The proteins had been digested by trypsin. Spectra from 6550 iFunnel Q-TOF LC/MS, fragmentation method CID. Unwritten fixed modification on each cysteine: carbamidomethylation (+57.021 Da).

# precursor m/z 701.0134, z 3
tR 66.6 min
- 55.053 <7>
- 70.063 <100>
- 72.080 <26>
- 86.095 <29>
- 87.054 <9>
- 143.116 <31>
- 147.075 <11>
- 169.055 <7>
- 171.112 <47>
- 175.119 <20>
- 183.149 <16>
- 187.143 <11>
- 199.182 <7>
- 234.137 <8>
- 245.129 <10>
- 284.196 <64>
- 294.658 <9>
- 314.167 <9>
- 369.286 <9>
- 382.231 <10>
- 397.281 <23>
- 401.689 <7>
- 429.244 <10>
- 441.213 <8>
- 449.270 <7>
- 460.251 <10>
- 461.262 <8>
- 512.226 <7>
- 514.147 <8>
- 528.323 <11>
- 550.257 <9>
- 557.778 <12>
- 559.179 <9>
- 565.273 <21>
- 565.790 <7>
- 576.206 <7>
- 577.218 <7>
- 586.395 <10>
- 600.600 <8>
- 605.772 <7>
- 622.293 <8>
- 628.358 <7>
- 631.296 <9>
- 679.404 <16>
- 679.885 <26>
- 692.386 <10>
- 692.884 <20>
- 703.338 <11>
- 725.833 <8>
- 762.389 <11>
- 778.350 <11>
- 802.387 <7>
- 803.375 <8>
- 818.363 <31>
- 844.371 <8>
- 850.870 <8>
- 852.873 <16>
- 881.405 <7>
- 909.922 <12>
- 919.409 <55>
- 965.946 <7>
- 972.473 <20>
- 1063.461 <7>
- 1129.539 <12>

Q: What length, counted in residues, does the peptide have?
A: Residues: 19.

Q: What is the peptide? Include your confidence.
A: AVLLMSENNPLTDDQGEVR
Match confidence: near certain, 99%

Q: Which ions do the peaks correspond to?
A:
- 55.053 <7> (none)
- 70.063 <100> (P immonium)
- 72.080 <26> (V immonium)
- 86.095 <29> (L/I immonium)
- 87.054 <9> (N immonium)
- 143.116 <31> (a2)
- 147.075 <11> (none)
- 169.055 <7> (none)
- 171.112 <47> (b2)
- 175.119 <20> (y1)
- 183.149 <16> (none)
- 187.143 <11> (none)
- 199.182 <7> (none)
- 234.137 <8> (none)
- 245.129 <10> (LM internal)
- 284.196 <64> (b3)
- 294.658 <9> (y5^2)
- 314.167 <9> (none)
- 369.286 <9> (a4)
- 382.231 <10> (none)
- 397.281 <23> (b4)
- 401.689 <7> (none)
- 429.244 <10> (none)
- 441.213 <8> (none)
- 449.270 <7> (none)
- 460.251 <10> (y4)
- 461.262 <8> (none)
- 512.226 <7> (none)
- 514.147 <8> (none)
- 528.323 <11> (b5)
- 550.257 <9> (none)
- 557.778 <12> (none)
- 559.179 <9> (none)
- 565.273 <21> (y10^2)
- 565.790 <7> (none)
- 576.206 <7> (none)
- 577.218 <7> (none)
- 586.395 <10> (none)
- 600.600 <8> (none)
- 605.772 <7> (none)
- 622.293 <8> (y11^2)
- 628.358 <7> (none)
- 631.296 <9> (none)
- 679.404 <16> (none)
- 679.885 <26> (none)
- 692.386 <10> (none)
- 692.884 <20> (none)
- 703.338 <11> (y6)
- 725.833 <8> (none)
- 762.389 <11> (none)
- 778.350 <11> (y14-18^2)
- 802.387 <7> (none)
- 803.375 <8> (none)
- 818.363 <31> (y7)
- 844.371 <8> (y15-17^2)
- 850.870 <8> (none)
- 852.873 <16> (y15^2)
- 881.405 <7> (none)
- 909.922 <12> (none)
- 919.409 <55> (y8)
- 965.946 <7> (y17^2)
- 972.473 <20> (b9)
- 1063.461 <7> (none)
- 1129.539 <12> (y10)

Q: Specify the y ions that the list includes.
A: y1, y4, y5, y6, y7, y8, y10, y11, y15 and y17.